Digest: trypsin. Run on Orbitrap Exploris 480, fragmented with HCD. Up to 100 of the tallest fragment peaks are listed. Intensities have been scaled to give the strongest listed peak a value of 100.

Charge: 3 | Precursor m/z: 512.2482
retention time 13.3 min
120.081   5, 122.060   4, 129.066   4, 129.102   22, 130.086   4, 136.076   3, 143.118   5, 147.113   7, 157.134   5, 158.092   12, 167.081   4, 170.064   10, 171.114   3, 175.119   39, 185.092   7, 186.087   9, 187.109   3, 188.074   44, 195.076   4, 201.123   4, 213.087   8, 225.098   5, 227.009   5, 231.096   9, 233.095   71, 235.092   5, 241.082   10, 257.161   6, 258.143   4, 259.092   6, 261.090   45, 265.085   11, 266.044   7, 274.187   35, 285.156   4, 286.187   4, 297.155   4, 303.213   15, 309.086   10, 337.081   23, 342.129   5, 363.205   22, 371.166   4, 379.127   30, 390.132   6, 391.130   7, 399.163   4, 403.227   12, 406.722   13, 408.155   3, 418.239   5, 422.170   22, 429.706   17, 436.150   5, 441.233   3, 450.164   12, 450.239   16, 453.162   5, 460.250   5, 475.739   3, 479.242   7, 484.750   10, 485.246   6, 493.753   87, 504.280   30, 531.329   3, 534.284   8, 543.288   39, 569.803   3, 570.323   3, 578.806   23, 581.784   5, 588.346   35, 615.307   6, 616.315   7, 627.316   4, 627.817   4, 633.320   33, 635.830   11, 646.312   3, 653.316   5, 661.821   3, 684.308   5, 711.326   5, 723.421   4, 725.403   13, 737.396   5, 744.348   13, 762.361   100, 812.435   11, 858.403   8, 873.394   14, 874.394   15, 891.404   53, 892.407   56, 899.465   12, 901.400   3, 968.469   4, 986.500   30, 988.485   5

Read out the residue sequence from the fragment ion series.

The precursor has m/z 512.2482 and charge 3+, which gives a neutral mass of 1533.723 Da.

The y series is read from the C-terminus and starts from water plus a proton (19.018):
y1 147.113: +128.095 = K
y2 303.213: +156.100 = R
y3 418.239: +115.026 = D
y4 531.329: +113.090 = L/I
y5 588.346: +57.017 = G
y6 725.403: +137.057 = H
y7 812.435: +87.032 = S
y8 899.465: +87.030 = S
y9 986.500: +87.035 = S
Interval from the last y ion to the full peptide (MH+): 548.23 = an unread stretch

The b series goes from the N-terminus, and its starting value is a proton (1.007):
b? 265.085: +264.078 = an unread stretch
b? 379.127: +114.042 = N
b? 450.164: +71.037 = A

Between the cleavages of b 450.164 and y 986.500, by the precursor mass: 99.07 = V

From these steps alone: (264.078 Da)NAVSSSHGLDRK. L = Leu or Ile.

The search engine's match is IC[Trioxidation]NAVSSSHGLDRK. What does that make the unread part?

IC[Trioxidation] accounts for the 264.078 gap (calc. 264.078).
Total: 1533.721 Da calculated, 1533.723 Da from the precursor.

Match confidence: 90%
Peaks accounted for:
y9++: 493.753
y10++: 543.288
y5+: 588.346
b3+: 379.127
y9+: 986.500
y11++: 578.806
internal C[Trioxidation]NA: 337.081
a4+: 422.170
y1-H2O+: 129.102
y6++: 363.205
y8++: 450.239
y2+: 303.213
y7++: 406.722
y6+: 725.403
y8+: 899.465
b4+: 450.164
y7+: 812.435
y12++: 635.830
b2+: 265.085
y9-H2O++: 484.750
y10-H2O++: 534.284
y1+: 147.113
y9-NH3++: 485.246
y4-H2O++: 257.161
y13++: 711.326
internal C[Trioxidation]NAV: 436.150
y3+: 418.239
y12-NH3++ M+1: 627.817
y1-NH3+: 130.086
y2-NH3+: 286.187
y12-NH3++: 627.316
internal NAV: 285.156
internal SSSH: 399.163
internal AVS: 258.143
y11-H2O++: 569.803
y8-H2O++: 441.233
y4+: 531.329